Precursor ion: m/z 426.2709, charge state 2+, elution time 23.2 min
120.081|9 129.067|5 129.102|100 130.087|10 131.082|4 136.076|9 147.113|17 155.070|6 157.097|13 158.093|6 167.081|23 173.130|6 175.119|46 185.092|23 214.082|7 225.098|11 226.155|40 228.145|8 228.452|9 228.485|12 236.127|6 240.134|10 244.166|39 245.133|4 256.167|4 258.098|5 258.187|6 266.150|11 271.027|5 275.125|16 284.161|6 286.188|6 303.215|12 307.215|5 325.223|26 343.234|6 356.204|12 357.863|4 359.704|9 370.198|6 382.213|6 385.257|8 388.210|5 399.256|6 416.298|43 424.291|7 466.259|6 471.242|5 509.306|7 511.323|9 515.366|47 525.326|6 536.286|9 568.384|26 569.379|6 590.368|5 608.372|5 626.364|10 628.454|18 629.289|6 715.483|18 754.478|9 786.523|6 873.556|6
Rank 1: PSVPKVPK
Estimated confidence: 0.99
Calculated mass: 850.5276 Da; Explained intensity: 45%; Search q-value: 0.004; Species: Homo sapiens
Ion assignments:
129.102	y1-H2O
130.087	y1-NH3
147.113	y1
157.097	a2
167.081	b2-H2O
185.092	b2
226.155	y2-H2O
244.166	y2
256.167	a3
266.150	b3-H2O
284.161	b3
325.223	y3-H2O
343.234	y3
424.291	VPKV internal
509.306	b5
568.384	y5
590.368	b6-H2O
608.372	b6
754.478	y7

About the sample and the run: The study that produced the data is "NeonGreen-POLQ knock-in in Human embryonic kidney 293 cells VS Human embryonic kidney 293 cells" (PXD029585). Source species: Homo sapiens. Experimental condition: strain: HEK-293T; material: nuclear extract; extract: mNeonGreen-Trap immunoprecipitation. Digestion enzyme: trypsin. Spectra were recorded on Orbitrap Exploris 480 using HCD fragmentation.